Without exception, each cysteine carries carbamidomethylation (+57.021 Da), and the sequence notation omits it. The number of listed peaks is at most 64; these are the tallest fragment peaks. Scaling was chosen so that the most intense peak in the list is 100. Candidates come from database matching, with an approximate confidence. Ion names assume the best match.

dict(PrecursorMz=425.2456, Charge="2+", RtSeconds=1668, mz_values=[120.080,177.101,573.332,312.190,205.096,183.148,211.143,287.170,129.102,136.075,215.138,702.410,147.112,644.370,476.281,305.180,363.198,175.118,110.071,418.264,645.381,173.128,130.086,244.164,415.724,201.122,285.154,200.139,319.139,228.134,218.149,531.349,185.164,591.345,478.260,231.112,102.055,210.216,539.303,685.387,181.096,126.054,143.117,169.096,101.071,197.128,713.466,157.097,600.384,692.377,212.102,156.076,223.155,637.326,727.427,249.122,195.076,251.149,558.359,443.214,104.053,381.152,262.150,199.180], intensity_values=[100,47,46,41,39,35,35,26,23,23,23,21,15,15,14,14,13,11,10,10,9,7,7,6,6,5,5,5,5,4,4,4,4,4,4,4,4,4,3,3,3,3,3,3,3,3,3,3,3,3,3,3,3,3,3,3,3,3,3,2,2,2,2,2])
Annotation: 147.112 y(1) +K, 218.149 y(2) +A, 305.180 y(3) +S, 418.264 y(4) +I, 531.349 y(5) +I, 702.410 y(7) +GN, 205.096 b(2) +FG, 319.139 b(3) +N, 129.102 y(1)-18, 130.086 y(1)-17, 200.139 y(2)-18, 201.122 y(2)-17, 287.170 y(3)-18, 685.387 y(7)-17, 177.101 a(2), 228.134 internal NI, 285.154 internal GNI, 120.080 F immonium
First choice: FGNIISAK, 99%
PTMs: none
Elemental formula: C39H64N10O11
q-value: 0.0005
Protein: CUGBP Elav-like family member 2 (LOC116294135, A0A6P8HR17)
Location: 405-412
Observed mass: 848.477 Da
Order taken from the database: none

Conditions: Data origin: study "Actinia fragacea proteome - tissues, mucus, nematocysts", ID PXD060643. Origin (species): Actinia fragacea. Experimental condition: extract: SDT buffer protein extract, trypsin digest. Enzyme used for proteolysis: trypsin. Spectra were acquired on Q Exactive HF.